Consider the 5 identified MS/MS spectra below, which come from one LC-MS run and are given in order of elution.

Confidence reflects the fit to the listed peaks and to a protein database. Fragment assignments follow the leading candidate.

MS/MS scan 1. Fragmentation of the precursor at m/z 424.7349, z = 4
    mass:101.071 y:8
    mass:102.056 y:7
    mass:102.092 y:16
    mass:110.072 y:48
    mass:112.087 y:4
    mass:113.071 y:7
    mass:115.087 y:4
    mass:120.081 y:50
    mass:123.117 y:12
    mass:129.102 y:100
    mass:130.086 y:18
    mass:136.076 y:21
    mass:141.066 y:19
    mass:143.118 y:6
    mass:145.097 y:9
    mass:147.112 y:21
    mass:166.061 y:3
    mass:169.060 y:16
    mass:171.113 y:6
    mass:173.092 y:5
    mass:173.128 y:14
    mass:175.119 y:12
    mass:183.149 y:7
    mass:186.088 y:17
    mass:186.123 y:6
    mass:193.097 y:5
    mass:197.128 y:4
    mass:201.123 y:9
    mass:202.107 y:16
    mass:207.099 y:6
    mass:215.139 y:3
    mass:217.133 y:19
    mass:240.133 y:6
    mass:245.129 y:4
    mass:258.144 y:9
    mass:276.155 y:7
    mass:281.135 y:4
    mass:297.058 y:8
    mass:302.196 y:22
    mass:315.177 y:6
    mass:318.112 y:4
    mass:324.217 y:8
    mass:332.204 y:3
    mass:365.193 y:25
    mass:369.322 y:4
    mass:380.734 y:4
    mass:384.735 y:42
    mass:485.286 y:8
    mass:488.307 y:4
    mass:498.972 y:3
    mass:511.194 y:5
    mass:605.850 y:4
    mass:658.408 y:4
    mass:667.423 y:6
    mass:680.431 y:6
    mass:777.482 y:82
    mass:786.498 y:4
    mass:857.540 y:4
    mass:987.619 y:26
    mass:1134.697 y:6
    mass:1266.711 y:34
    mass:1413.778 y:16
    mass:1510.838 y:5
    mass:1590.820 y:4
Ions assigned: 147.112 [y1+ +K], 276.155 [y2+ +E], 488.307 [y4+ +VL], 658.408 [y6+ +GI], 786.498 [y7+ +K], 857.540 [y8+ +A], 332.204 [y9+++ +H], 1266.711 [y13+], 1413.778 [y14+ +F], 1510.838 [y15+ +P], 186.088 [b2+ +AN], 129.102 [y1-H2O+], 130.086 [y1-NH3+], 258.144 [y2-H2O+], 169.060 [b2-NH3+], 102.056 [imm(E)], 110.072 [imm(H)], 120.081 [imm(F)]
Putative peptide: ANPFGGASHAKGIVLEK, 0.99
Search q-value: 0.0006; Order not shown by the fragments: A1-N2, G5-S8, G12-I13, V14-L15

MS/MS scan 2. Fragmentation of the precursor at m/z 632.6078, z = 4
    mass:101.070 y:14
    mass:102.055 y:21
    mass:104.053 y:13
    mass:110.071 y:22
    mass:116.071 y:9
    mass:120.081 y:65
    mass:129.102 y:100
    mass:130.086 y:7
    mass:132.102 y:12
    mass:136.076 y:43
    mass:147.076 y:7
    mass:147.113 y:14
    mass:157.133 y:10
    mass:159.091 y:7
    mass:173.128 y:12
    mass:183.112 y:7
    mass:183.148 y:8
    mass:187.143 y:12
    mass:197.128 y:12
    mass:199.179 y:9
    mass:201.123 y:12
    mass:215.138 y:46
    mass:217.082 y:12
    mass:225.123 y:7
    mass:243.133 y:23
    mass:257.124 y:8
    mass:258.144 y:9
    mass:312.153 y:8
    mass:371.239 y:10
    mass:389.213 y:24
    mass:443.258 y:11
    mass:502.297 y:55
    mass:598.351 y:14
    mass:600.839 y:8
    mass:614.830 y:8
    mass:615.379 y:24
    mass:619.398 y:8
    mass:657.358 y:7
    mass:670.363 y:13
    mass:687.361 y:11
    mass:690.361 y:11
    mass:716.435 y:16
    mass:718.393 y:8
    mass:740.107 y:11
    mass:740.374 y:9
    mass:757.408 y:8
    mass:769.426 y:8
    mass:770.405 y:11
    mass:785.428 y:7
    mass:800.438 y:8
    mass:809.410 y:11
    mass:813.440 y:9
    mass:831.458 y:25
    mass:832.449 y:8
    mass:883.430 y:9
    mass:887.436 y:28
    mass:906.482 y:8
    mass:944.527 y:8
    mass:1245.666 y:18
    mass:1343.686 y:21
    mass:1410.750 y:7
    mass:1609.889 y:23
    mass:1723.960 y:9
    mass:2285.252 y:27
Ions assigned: 147.113 [y1+ +K], 389.213 [y3+ +NQ], 502.297 [y4+ +I], 615.379 [y5+ +I], 716.435 [y6+ +T], 831.458 [y7+ +D], 944.527 [y8+ +I], 2285.252 [y21+], 243.133 [b2+ +EL], 906.482 [b17++], 129.102 [y1-H2O+], 130.086 [y1-NH3+], 258.144 [y2-NH3+], 598.351 [y5-NH3+], 813.440 [y7-H2O+], 225.123 [b2-H2O+], 102.055 [a1+], 215.138 [a2+], 101.070 [imm(Q)]
Putative peptide: ELIIGDRQTGKTSIAIDTIINQK, 0.90
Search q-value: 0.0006; Order not shown by the fragments: E1-L2, I3-A15, N21-Q22

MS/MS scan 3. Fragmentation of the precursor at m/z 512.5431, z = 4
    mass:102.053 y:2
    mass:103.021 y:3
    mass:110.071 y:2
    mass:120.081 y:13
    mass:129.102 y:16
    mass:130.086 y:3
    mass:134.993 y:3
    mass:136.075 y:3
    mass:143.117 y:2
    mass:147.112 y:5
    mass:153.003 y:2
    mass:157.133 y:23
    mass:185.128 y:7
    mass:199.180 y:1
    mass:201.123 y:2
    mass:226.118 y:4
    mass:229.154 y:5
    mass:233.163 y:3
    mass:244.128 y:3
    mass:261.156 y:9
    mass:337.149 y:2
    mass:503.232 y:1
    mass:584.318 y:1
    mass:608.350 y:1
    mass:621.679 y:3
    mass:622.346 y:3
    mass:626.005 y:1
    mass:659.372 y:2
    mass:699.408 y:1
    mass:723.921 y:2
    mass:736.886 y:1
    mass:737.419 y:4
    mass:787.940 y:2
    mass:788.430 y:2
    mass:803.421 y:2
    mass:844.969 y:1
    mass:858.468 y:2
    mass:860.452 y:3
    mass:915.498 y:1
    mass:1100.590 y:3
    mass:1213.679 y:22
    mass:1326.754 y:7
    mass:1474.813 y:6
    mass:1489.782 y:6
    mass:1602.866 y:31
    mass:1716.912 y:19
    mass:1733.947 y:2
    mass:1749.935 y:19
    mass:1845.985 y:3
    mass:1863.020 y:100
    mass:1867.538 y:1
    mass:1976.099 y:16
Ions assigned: 147.112 [y1+ +K], 261.156 [y2+ +N], 1489.782 [y12+], 1602.866 [y13+ +I], 1749.935 [y14+ +F], 1863.020 [y15+ +L], 621.679 [y15+++], 1976.099 [y16+ +L], 659.372 [y16+++], 185.128 [b2+ +AL], 699.408 [b12++], 129.102 [y1-H2O+], 130.086 [y1-NH3+], 244.128 [y2-NH3+], 736.886 [y12-NH3++], 1845.985 [y15-NH3+], 157.133 [a2+], 102.053 [imm(E)], 120.081 [imm(F)]
Putative peptide: ALLFIPRRAPFDLFENK, 0.99
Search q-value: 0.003; Order not shown by the fragments: P6-D12, L13-E15

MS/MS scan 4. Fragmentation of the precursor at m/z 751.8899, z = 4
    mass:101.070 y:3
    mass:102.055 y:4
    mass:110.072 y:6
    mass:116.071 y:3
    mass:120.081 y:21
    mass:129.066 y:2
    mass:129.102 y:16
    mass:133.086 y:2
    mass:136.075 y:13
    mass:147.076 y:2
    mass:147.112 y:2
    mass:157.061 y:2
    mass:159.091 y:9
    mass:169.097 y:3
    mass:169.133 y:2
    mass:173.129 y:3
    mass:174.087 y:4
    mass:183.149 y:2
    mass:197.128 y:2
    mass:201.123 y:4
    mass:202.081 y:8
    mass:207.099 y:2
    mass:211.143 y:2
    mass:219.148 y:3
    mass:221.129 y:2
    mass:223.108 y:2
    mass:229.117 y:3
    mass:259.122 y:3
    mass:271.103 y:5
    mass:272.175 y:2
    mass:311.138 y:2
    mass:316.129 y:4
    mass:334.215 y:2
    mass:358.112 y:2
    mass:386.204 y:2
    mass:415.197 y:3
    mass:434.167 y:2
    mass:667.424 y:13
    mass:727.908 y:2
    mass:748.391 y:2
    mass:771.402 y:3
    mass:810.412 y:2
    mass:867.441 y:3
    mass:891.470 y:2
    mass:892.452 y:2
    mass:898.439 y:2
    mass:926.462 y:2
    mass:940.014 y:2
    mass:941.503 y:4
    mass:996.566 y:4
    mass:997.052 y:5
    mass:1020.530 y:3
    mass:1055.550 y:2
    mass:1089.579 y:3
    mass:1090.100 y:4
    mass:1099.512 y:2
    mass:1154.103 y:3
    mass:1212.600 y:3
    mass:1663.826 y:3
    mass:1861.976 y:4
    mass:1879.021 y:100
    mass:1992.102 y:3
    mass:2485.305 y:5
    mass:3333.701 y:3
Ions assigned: 147.112 [y1+ +K], 667.424 [y6+], 334.215 [y6++], 1055.550 [y9+ +C(+57.02)DI], 727.908 [y13++], 1879.021 [y17+], 940.014 [y17++], 1992.102 [y18+ +I], 996.566 [y18++], 1089.579 [y19++ +W], 1154.103 [y20++ +E], 202.081 [b2+ +NS], 129.102 [y1-H2O+], 1861.976 [y17-NH3+], 271.103 [b3-H2O+], 434.167 [b4-H2O+], 174.087 [a2+], 183.149 [IP-CO internal], 201.123 [VE-CO internal], 211.143 [IP internal], 229.117 [VE internal], 311.138 [YF internal], 316.129 [EW internal], 415.197 [VEW internal], 102.055 [imm(E)], 120.081 [imm(F)], 136.075 [imm(Y)], 159.091 [imm(W)]
Putative peptide: NSSYFVEWIPNNVKTAVC(+57.02)DIPPRGLK, 0.90
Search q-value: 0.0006; Order not shown by the fragments: N1-S2, S3-V6, P10-V13, K14-V17, C18-I20, P21-L25

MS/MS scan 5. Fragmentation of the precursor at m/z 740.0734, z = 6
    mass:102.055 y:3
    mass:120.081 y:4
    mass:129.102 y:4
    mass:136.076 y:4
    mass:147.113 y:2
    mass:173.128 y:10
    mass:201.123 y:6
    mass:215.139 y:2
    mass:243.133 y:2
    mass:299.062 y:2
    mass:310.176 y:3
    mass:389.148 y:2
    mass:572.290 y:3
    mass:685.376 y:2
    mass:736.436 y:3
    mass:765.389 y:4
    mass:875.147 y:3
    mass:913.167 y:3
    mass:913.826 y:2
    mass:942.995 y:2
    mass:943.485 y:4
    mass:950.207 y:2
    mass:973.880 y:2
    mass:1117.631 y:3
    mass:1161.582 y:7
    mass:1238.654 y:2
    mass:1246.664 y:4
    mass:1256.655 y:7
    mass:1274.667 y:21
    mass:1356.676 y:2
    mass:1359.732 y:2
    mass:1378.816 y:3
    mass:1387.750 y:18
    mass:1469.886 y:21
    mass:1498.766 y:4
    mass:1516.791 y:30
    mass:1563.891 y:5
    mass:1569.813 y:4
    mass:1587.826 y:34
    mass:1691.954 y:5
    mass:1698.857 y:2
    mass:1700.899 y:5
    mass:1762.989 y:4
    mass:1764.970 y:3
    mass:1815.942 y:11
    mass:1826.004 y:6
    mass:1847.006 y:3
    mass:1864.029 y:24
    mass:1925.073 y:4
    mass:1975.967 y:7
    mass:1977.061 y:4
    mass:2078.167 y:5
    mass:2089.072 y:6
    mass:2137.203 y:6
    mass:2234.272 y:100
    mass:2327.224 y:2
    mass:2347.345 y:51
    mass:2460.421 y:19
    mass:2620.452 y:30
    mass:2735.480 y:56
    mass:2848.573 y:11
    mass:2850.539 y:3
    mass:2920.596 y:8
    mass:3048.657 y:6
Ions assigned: 147.113 [y1+ +K], 310.176 [y2+ +Y], 1469.886 [y12+], 2137.203 [y18+], 2234.272 [y19+ +P], 1117.631 [y19++], 2347.345 [y20+ +L], 2460.421 [y21+ +I], 2620.452 [y22+ +C(+57.02)], 2735.480 [y23+ +D], 2848.573 [y24+ +L], 950.207 [y24+++], 973.880 [y25+++ +A], 3048.657 [y26+ +E], 201.123 [b2+ +VT], 1161.582 [b12+], 1274.667 [b13+ +L], 1387.750 [b14+ +L], 1516.791 [b15+ +E], 1587.826 [b16+ +A], 1700.899 [b17+ +L], 1815.942 [b18+ +D], 1975.967 [b19+ +C(+57.02)], 2089.072 [b20+ +I], 129.102 [y1-H2O+], 1359.732 [y23-NH3++], 572.290 [b12-H2O++], 1256.655 [b13-H2O+], 685.376 [b14-H2O++], 1498.766 [b15-H2O+], 1569.813 [b16-H2O+], 173.128 [a2+], 1246.664 [a13+], 215.139 [TL internal], 243.133 [LE internal], 389.148 [LDC(+57.02) internal], 102.055 [imm(E)], 136.076 [imm(Y)]
Putative peptide: VTRKDGSASGTTLLEALDC(+57.02)ILPPTRPTDKPLRLPLQDVYK, 0.90
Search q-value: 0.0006; Order not shown by the fragments: V1-T2, R3-T12, P23-D28, K29-V38

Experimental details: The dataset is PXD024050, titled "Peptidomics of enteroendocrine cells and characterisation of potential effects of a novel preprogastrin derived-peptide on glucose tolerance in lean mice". Organism of origin: Mus musculus. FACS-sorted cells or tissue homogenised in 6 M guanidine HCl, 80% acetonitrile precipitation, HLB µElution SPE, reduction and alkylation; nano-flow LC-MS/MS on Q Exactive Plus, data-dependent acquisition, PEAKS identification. The proteins were cleaved with trypsin.